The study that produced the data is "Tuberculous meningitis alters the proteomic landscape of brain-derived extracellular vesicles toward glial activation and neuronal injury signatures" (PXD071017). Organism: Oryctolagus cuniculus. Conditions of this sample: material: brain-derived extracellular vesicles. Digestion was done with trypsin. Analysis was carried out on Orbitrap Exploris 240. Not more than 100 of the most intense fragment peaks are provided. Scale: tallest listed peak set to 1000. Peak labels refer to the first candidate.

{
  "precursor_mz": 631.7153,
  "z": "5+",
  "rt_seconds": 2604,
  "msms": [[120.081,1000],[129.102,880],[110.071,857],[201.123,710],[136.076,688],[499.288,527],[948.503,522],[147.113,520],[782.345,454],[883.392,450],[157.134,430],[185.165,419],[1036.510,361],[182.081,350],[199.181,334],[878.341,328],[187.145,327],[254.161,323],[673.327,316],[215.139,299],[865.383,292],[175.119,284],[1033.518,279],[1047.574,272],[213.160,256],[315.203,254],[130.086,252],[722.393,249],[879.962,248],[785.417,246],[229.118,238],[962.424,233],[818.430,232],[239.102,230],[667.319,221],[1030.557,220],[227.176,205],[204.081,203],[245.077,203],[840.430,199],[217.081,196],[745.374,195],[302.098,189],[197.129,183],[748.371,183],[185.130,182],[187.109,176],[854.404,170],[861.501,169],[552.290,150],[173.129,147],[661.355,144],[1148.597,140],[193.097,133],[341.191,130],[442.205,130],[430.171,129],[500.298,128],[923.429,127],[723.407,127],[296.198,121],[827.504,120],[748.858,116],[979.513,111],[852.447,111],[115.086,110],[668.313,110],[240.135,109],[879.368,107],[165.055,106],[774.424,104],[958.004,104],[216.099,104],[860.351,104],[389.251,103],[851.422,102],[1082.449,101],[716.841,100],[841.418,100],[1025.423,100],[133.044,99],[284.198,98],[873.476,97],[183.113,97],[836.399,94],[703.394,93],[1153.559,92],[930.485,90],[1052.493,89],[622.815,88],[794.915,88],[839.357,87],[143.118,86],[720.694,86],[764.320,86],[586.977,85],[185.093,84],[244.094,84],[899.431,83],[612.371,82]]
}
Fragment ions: 147.113 y1 +K, 315.203 y3 +PA, 499.288 y5 +PS, 612.371 y6 +I, 979.513 y9 +TEH, 745.374 y14++, 794.915 y15++ +V, 879.962 y17++ +GL, 586.977 y17+++, 958.004 y19++ +GV, 254.161 b2 +RP, 341.191 b3 +S, 552.290 b5 +PN, 667.319 b6 +D, 782.345 b7 +D, 883.392 b8 +T, 129.102 y1-H2O, 130.086 y1-NH3, 201.123 y2-NH3, 865.383 b8-H2O, 302.098 int. DEG, 110.071 H immonium
Interpretation: RPSPNDDTLDEGVGLVHSNTATEHIPSPAK 99%
PTMs: none
Monoisotopic mass: 3153.5327 Da
Share of listed intensity explained: 32%
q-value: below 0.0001
Protein's organism: Oryctolagus cuniculus
Observed mass: 3153.540 Da